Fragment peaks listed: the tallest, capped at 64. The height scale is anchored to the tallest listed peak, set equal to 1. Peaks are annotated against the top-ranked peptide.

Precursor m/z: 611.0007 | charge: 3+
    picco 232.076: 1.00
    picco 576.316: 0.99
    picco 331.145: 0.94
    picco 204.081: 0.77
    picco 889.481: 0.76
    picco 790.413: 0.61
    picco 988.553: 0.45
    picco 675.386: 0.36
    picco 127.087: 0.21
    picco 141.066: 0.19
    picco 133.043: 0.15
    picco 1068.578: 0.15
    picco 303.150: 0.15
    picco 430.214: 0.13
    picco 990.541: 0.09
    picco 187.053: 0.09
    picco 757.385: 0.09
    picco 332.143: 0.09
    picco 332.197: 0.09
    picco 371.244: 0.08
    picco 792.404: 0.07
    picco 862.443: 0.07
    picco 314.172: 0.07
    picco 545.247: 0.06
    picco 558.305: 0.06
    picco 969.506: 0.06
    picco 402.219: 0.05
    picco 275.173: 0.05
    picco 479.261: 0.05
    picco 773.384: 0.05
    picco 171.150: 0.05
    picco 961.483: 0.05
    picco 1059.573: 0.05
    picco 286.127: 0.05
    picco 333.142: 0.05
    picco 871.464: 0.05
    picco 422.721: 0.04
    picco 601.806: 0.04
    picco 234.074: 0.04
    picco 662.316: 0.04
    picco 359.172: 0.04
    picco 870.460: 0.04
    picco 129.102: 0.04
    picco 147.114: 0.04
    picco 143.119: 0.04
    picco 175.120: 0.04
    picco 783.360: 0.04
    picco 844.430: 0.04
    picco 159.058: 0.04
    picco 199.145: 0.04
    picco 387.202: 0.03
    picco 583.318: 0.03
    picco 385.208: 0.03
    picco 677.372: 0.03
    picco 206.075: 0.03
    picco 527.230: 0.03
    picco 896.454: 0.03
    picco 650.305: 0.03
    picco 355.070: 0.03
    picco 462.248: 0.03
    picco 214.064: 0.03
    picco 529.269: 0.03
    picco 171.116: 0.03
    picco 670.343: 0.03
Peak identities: 757.39 y7, 371.24 y3, 862.44 b8, 773.38 b7-H2O, 422.72 b8-H2O²⁺, 870.46 y8, 175.12 y1, 844.43 b8-H2O, 387.20 b7-H2O²⁺, 583.32 y5, 462.25 b4, 670.34 y6
Best candidate: [+57.0215]-HPAVVETAVISSPDPVR (confidence 0.30); else H[+57.0215]PAVVETAVISSPDPVR (confidence 0.05)
The doubt is over which residue is modified.

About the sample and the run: Organism of origin: Homo sapiens. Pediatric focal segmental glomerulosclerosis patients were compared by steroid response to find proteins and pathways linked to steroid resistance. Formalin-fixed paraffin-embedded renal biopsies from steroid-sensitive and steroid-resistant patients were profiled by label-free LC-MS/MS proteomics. The sample: material: kidney biopsy, formalin-fixed paraffin-embedded; clinical group: focal segmental glomerulosclerosis (children). The protein sample was treated with trypsin for digestion. Measured on Q Exactive HF (HCD).